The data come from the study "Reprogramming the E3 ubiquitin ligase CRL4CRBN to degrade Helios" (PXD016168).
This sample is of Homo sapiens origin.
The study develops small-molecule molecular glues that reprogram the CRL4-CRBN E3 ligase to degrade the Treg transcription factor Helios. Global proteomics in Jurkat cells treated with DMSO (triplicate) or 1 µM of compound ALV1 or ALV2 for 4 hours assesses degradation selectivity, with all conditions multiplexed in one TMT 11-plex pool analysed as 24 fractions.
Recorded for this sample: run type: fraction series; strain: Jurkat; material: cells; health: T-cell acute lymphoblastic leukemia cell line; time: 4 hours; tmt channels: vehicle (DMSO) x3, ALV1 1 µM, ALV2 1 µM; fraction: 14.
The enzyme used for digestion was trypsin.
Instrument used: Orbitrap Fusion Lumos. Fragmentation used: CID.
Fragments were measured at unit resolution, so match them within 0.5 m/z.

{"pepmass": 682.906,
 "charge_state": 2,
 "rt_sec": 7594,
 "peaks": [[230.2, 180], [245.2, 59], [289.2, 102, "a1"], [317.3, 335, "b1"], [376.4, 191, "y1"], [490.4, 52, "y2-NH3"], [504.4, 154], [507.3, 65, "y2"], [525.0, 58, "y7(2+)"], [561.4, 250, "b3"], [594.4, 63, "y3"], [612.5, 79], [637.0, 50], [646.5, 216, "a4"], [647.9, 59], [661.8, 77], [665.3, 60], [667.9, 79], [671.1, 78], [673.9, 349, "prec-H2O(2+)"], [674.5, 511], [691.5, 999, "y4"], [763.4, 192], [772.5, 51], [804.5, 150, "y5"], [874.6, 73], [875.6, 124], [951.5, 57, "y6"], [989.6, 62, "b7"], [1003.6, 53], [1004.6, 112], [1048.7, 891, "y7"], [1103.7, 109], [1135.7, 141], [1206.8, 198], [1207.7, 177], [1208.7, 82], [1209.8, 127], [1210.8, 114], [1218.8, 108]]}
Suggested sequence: [+229.1629]-SPFLPSMK[+229.1629]
P(correct): 0.99
Mods: a TMT 6/10/11-plex tag on the N-terminus and a TMT 6/10/11-plex tag on K8 | Bond coverage: 7 of 7 | Protein: AT-rich interactive domain-containing protein 1B (ARID1B, Q8NFD5) | Position in protein: 1642-1649 | Observed mass: 1363.797 Da | Order not fixed by the main ion series: none